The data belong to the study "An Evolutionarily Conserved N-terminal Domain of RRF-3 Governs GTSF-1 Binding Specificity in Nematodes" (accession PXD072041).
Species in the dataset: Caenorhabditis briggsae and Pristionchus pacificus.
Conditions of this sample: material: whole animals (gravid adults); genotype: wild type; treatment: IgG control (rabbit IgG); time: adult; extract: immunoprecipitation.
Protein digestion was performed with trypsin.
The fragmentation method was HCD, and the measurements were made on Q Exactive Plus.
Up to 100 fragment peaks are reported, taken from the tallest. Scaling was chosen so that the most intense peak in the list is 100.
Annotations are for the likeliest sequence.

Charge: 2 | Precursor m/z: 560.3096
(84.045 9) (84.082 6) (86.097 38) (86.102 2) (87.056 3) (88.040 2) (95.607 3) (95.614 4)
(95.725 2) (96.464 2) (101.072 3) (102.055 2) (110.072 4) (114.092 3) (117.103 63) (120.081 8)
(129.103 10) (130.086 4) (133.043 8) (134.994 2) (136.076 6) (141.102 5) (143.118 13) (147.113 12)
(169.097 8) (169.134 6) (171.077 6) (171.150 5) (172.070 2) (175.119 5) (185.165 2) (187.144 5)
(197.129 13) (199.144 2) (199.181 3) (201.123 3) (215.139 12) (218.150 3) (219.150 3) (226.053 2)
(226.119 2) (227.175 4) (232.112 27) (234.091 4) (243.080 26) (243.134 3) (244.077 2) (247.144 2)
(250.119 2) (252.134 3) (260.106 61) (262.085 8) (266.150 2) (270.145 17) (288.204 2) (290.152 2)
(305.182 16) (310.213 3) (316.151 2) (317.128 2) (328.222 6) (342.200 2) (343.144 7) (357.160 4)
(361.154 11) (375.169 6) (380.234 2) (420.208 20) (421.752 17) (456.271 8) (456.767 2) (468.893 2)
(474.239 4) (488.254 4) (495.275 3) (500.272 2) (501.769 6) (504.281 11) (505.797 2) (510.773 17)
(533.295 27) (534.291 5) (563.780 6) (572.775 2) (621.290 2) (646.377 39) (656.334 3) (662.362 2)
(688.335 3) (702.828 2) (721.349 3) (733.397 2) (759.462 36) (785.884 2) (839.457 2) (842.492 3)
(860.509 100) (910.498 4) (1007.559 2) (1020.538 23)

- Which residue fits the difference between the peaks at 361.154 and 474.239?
  Gap of 113.085 observed, consistent with residue mass 113.084 for leucine or isoleucine (L/I).

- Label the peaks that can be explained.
  147.113: y1
218.150: y2
305.182: y3
420.208: y4
533.295: y5
646.377: y6
759.462: y7
380.234: y7 2+
860.509: y8
1020.538: y9
510.773: y9 2+
260.106: b2
361.154: b3
474.239: b4
129.103: y1-H2O
130.086: y1-NH3
201.123: y2-NH3
842.492: y8-H2O
421.752: y8-H2O 2+
501.769: y9-H2O 2+
343.144: b3-H2O
232.112: a2
187.144: internal TL-CO
197.129: internal TL-H2O
199.181: internal LL-CO
215.139: internal TL
227.175: internal LL
234.091: internal C(cam)T-CO
244.077: internal C(cam)T-H2O
262.085: internal C(cam)T
310.213: internal TLL-H2O
316.151: internal IDS
328.222: internal TLL
342.200: internal LID
357.160: internal C(cam)TL-H2O
375.169: internal C(cam)TL
488.254: internal C(cam)TLL
84.082: imm K-NH3
86.097: imm L/I
88.040: imm D
133.043: imm C(cam)

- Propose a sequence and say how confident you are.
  {"VC(cam)TLLIDSAK": "99%"}

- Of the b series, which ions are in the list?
  b2, b3 and b4.

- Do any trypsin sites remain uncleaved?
  Zero missed sites.